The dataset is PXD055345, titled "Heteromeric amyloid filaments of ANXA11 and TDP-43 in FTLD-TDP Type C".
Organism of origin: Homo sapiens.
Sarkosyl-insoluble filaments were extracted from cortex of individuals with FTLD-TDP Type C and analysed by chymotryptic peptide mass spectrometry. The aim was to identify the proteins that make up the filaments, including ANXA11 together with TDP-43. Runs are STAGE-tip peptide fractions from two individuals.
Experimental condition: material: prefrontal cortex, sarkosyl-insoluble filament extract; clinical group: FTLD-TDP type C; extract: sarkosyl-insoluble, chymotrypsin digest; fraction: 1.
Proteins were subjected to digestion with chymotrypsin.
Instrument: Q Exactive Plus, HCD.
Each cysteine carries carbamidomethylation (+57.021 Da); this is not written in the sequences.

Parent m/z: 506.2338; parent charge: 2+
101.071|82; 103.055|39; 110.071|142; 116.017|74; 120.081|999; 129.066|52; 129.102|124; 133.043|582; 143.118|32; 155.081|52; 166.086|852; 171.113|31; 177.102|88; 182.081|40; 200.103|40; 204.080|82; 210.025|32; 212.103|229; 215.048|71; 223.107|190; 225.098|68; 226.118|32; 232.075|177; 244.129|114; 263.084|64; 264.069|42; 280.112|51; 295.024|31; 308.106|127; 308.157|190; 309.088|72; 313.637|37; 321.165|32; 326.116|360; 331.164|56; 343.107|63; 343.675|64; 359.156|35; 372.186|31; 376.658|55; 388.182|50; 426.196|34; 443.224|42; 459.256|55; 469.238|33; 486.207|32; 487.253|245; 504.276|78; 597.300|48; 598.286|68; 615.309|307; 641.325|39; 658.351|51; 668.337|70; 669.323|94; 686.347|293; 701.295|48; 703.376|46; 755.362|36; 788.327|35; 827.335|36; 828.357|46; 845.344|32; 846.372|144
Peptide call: KDSGVQACF (confident)
Mass error: +3.9 ppm
Matched intensity: 71%
Protein: Guanine nucleotide-binding protein G(i) subunit alpha-1 (GNAI1, P63096)
Protein's organism: Homo sapiens
Neutral mass: 1010.453 Da
Stretches of unproven order: K1-D2
Annotation: 101.071 immonium Q; 120.081 immonium F; 133.043 immonium C(cam); 166.086 y(1); 200.103 internal QA; 204.080 internal AC-CO; 226.118 b(2)-H2O; 232.075 internal AC; 244.129 b(2); 308.106 y(2)-H2O; 308.157 b(6)(2+); 326.116 y(2); 331.164 b(3); 343.675 b(7)(2+); 359.156 internal DSGV; 372.186 internal SGVQ; 388.182 b(4); 459.256 a(5); 469.238 b(5)-H2O; 487.253 b(5); 597.300 b(6)-H2O; 598.286 b(6)-NH3; 615.309 b(6); 658.351 a(7); 668.337 b(7)-H2O; 669.323 b(7)-NH3; 686.347 b(7); 828.357 b(8)-H2O; 846.372 b(8)